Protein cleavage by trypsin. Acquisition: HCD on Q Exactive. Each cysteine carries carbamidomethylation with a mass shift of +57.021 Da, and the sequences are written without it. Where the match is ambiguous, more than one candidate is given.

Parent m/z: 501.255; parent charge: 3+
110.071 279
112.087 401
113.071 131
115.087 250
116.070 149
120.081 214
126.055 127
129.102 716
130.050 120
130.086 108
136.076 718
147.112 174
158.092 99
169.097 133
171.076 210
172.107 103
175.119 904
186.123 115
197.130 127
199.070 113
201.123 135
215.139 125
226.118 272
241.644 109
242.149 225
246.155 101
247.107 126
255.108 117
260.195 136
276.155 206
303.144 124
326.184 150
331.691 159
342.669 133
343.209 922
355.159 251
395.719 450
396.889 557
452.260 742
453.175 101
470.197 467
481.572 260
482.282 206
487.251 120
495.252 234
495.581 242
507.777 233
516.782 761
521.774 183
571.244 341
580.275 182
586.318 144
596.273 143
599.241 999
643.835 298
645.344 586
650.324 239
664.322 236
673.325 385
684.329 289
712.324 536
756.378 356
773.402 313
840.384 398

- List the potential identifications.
  (-17.03)-QSDREIQYRPAR - 0.99

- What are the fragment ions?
  112.09 (imm R-NH3) | 136.08 (imm Y) | 158.09 (y1-NH3) | 169.10 (PA internal) | 171.08 (a2) | 172.11 (y3++) | 175.12 (y1) | 199.07 (b2) | 241.64 (y4-NH3++) | 242.15 (IQ internal) | 246.16 (y2) | 326.18 (y3-NH3) | 331.69 (y5++) | 343.21 (y3) | 395.72 (y6++) | 396.89 (y9+++) | 452.26 (y7++) | 453.18 (b4-NH3) | 470.20 (b4) | 482.28 (y4-NH3) | 495.25 (prec-H2O+++) | 495.58 (prec-NH3+++) | 507.78 (y8-H2O++) | 516.78 (y8++) | 571.24 (a5) | 580.28 (b9++) | 586.32 (y9-NH3++) | 599.24 (b5) | 643.84 (y10-NH3++) | 645.34 (y5-NH3) | 664.32 (b11++) | 684.33 (a6) | 712.32 (b6) | 773.40 (y6-NH3) | 840.38 (b7)